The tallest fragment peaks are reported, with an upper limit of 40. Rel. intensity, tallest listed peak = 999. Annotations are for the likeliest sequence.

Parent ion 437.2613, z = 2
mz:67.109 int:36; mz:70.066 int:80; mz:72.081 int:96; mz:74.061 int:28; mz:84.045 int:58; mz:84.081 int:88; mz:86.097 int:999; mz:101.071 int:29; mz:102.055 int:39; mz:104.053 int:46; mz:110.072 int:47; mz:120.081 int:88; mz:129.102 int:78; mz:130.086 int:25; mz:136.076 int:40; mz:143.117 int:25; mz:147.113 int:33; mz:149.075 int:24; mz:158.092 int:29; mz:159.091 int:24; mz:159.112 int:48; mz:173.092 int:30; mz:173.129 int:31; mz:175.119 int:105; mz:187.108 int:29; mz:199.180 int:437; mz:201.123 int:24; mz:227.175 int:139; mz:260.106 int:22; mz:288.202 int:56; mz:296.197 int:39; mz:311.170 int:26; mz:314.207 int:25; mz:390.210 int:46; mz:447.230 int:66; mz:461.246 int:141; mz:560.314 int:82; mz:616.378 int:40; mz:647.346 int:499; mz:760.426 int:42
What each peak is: {"175.119": "y1 +R", "390.210": "y3 +QS", "461.246": "y4 +A", "560.314": "y5 +V", "647.346": "y6 +S", "760.426": "y7 +L", "227.175": "b2 +LL", "314.207": "b3 +S", "158.092": "y1-NH3", "296.197": "b3-H2O", "199.180": "a2", "159.112": "int SV-CO", "173.129": "int LS-CO", "187.108": "int SV", "201.123": "int LS", "72.081": "immonium V", "84.045": "immonium Q-NH3", "86.097": "immonium L/I", "101.071": "immonium Q"}
Top candidate: LLSVAQSR
Probability correct: 0.99
Modifications: none
Elemental formula: C37H68N12O12
Monoisotopic mass: 872.5080 Da
Error: +0.1 ppm
Intensity explained: 75%
Backbone bonds with an ion: 6 of 7
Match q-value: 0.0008
From protein: Uncharacterized protein (TGGT1_268835, S7V493)
Position in protein: 405-412
Protein's organism: Toxoplasma gondii

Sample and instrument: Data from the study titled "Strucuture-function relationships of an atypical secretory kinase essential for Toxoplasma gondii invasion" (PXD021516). The specimen is from Toxoplasma gondii GT1. The proteins had been digested by trypsin. Instrument used: Q Exactive Plus.